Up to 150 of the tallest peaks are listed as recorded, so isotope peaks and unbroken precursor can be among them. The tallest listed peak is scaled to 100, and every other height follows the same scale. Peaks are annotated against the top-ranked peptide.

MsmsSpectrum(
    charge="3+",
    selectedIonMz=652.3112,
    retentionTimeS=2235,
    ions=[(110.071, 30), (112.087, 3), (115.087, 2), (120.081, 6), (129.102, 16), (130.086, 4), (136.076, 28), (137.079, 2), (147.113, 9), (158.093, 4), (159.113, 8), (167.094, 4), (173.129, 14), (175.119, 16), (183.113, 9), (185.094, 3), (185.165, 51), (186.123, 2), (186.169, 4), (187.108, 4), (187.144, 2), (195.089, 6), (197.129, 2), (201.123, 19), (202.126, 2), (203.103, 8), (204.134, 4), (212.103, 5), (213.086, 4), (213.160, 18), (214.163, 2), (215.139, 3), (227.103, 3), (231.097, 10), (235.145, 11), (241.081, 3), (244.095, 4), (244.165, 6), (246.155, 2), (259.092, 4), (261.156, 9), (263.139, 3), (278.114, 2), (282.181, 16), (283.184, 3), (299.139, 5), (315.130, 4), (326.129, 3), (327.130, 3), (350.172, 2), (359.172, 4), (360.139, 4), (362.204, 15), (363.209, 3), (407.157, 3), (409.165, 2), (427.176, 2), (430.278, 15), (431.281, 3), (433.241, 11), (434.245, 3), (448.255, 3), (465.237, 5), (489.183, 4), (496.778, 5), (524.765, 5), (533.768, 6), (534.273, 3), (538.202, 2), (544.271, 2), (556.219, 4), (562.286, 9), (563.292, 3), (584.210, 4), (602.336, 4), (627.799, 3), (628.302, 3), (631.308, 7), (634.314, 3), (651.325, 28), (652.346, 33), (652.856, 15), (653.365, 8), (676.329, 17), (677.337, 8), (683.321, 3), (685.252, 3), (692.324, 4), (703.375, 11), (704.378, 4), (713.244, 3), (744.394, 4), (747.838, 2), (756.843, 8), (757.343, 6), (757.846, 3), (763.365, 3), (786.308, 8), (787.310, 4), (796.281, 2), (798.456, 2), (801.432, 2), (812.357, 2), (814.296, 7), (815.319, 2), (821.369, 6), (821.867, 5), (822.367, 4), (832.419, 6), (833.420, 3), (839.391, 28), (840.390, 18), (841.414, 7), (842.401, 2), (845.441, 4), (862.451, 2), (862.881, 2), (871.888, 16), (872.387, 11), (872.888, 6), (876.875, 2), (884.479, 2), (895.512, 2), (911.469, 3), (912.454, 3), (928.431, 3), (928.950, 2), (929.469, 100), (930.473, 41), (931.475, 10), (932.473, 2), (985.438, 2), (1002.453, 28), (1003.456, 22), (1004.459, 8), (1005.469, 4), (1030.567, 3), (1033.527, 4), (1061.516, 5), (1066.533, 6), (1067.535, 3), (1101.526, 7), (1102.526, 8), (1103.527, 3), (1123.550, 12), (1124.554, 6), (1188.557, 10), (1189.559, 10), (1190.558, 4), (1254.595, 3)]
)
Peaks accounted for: 110.07 = imm. H, 112.09 = imm. R-NH3, 158.09 = y1-NH3, 167.09 = int GH-CO, 175.12 = y1, 185.17 = a2, 186.17 = a2 isotope, 187.14 = int LT-CO, 195.09 = int GH, 197.13 = int LT-H2O, 203.10 = int TE-CO, 213.09 = int TE-H2O, 213.16 = b2, 214.16 = b2 isotope, 215.14 = int LT, 227.10 = int PE, 231.10 = int TE, 241.08 = int EE-H2O, 244.10 = int GDA, 246.16 = y2, 259.09 = int EE, 326.13 = int MGH, 360.14 = int TEE, 430.28 = y4, 431.28 = y4 isotope, 465.24 = y9^2+, 489.18 = int TEEE, 524.77 = y10-H2O^2+, 533.77 = y10^2+, 534.27 = y10^2+ isotope, 627.80 = y12^2+, 628.30 = y12^2+ isotope, 683.32 = b6-H2O, 692.32 = y13^2+, 703.38 = y7, 704.38 = y7 isotope, 747.84 = y14-H2O^2+, 756.84 = y14^2+, 757.34 = y14^2+ isotope, 757.85 = y14^2+ 2nd isotope, 812.36 = y15-H2O^2+, 821.37 = y15^2+, 821.87 = y15^2+ isotope, 822.37 = y15^2+ 2nd isotope, 832.42 = y8, 833.42 = y8 isotope, 862.88 = y16-H2O^2+, 871.89 = y16^2+, 872.39 = y16^2+ isotope, 872.89 = y16^2+ 2nd isotope, 911.47 = y9-H2O, 928.43 = y17^2+, 929.47 = y9, 930.47 = y9 isotope, 931.48 = y9 2nd isotope, 932.47 = y9 3rd isotope, 1066.53 = y10, 1067.54 = y10 isotope, 1123.55 = y11, 1124.55 = y11 isotope, 1254.60 = y12
Proposed peptide: VLTEEEMGHPETGDAIAR
Est. probability: 0.99
Chemical formula: C81H131N23O31S | Share of listed intensity explained: 46% | Bonds covered: 14 of 17 | Protein match: Farnesyl pyrophosphate synthase (FDPS, A0A5F9CTH8) | Species: Oryctolagus cuniculus | Order not shown by the fragments: T12-D14, A15-I16
Looks chimeric with: ISVYYNEATGGK (2+, m/z 651.32): 147.11 = y1, 201.12 = b2, 204.13 = y2, 261.16 = y3, 362.20 = y4, 433.24 = y5, 562.29 = y6, 676.33 = y7, 839.39 = y8, 1002.45 = y9, 1101.53 = y10, 1188.56 = y11

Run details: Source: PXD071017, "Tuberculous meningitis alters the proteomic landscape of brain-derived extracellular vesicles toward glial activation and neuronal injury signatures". This sample is of Oryctolagus cuniculus origin. Recorded for this sample: material: brain-derived extracellular vesicles. Digestion of the proteins employed trypsin. The mass spectrometer was Orbitrap Exploris 240.